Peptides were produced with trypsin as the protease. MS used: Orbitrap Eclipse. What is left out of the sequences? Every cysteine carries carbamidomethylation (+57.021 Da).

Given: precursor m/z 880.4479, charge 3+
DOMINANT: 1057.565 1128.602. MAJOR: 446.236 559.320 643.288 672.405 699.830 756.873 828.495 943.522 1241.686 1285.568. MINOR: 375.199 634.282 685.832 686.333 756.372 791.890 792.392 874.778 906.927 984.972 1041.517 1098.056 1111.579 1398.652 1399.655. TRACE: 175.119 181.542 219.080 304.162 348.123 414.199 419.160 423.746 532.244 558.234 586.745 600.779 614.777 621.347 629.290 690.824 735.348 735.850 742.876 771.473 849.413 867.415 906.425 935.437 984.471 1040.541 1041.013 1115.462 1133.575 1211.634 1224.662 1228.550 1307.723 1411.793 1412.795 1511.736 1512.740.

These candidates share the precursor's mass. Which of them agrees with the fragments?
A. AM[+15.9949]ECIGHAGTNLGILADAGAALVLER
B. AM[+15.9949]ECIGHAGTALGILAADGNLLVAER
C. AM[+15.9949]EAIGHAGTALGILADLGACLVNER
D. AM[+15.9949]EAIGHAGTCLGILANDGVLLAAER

Best fit: D
Matched b and y ions by option: 7 for A, 21 for B, 7 for C and 32 for D.

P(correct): 99%
Peak identities: y_1 = 175.119, b_2 = 219.080, y_2 = 304.162, b_3 = 348.123, y_3 = 375.199, int. LAND = 414.199, b_4 = 419.160, y_4 = 446.236, b_5 = 532.244, b_11++ = 558.234, y_5 = 559.320, b_12++ = 614.777, y_12++ = 621.347, b_13-H2O++ = 634.282, b_13++ = 643.288, y_6 = 672.405, b_14-H2O++ = 690.824, b_14++ = 699.830, b_15++ = 756.372, b_15++ isotope = 756.873, y_7 = 771.473, b_16++ = 791.890, b_16++ isotope = 792.392, y_8 = 828.495, p-NH3+++ = 874.778, b_18++ = 906.425, b_18++ isotope = 906.927, y_9 = 943.522, b_20++ = 984.471, b_20++ isotope = 984.972, y_10-NH3 = 1040.541, b_21++ = 1041.013, b_21++ isotope = 1041.517, y_10 = 1057.565, y_11-NH3 = 1111.579, b_11 = 1115.462, y_11 = 1128.602, y_12-NH3 = 1224.662, b_12 = 1228.550, y_12 = 1241.686, b_13 = 1285.568, b_14 = 1398.652, b_14 isotope = 1399.655, y_14 = 1411.793, y_14 isotope = 1412.795, b_15 = 1511.736, b_15 isotope = 1512.740